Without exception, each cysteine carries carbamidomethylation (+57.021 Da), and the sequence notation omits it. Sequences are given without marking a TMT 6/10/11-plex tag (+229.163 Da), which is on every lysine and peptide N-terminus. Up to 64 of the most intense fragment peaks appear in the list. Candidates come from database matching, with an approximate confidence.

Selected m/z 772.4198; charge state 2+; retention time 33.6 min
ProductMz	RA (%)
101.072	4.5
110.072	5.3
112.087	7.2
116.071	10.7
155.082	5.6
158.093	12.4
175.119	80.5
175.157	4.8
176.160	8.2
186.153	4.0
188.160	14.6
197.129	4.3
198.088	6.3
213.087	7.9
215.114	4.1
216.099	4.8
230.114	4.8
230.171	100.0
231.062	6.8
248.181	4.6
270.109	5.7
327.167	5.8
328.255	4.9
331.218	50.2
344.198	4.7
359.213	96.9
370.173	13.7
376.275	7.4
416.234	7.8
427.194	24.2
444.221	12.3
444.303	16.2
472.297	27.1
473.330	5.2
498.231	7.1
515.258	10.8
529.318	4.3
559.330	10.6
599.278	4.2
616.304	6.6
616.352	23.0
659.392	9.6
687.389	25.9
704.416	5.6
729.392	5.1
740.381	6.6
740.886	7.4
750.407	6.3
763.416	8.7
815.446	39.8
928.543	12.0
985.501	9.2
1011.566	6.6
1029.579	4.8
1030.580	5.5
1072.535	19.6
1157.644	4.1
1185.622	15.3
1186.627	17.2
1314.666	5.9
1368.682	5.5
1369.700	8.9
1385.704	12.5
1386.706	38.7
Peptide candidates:
#1 EISGAQLTAGPDR 99%
Precursor error: +3.0 ppm; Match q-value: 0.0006; Source protein: Immunoglobulin-like and fibronectin type III domain-containing protein 1 (Igfn1, Q3KNY0); Position in protein: 602-614; Taxon: Mus musculus; Residues whose order the peaks leave open: P11-D12
Ions assigned: y1 +R (175.119), y4 +GPD (444.221), y5 +A (515.258), y6 +T (616.304), y7 +L (729.392), y10 +GAQ (985.501), y11 +S (1072.535), y12 +I (1185.622), b1 +E (359.213), b2 +I (472.297), b3 +S (559.330), b4 +G (616.352), b5 +A (687.389), b6 +Q (815.446), b8 +LT (1029.579), b10 +AG (1157.644), y1-NH3 (158.093), y3-NH3 (370.173), y4-NH3 (427.194), y5-NH3 (498.231), y6-NH3 (599.278), b8-H2O (1011.566), a1 (331.218), a2 (444.303), a5 (659.392), precursor-H2O²⁺ (763.416), GP internal (155.082), SGA-H2O internal (198.088), PD internal (213.087), SGA internal (216.099), TAG internal (230.114), GPD internal (270.109), TAGP internal (327.167), imm. Q (101.072), imm. R-NH3 (112.087), intact tag (230.171), b8 13C (1030.580), y12 13C (1186.627)

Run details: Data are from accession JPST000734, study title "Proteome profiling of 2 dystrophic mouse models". Source species: Mus musculus. Conditions of this sample: strain: C57BL/6 background; material: tibialis anterior muscle; health: mixed: healthy and Duchenne muscular dystrophy models; time: 80 weeks of age; multiplexed genotypes: wild type, mdx, mdx52 (3 mice each); fraction: IEF fraction 32. The proteins underwent trypsin digestion. The spectra come from Q Exactive, and fragmentation was by HCD.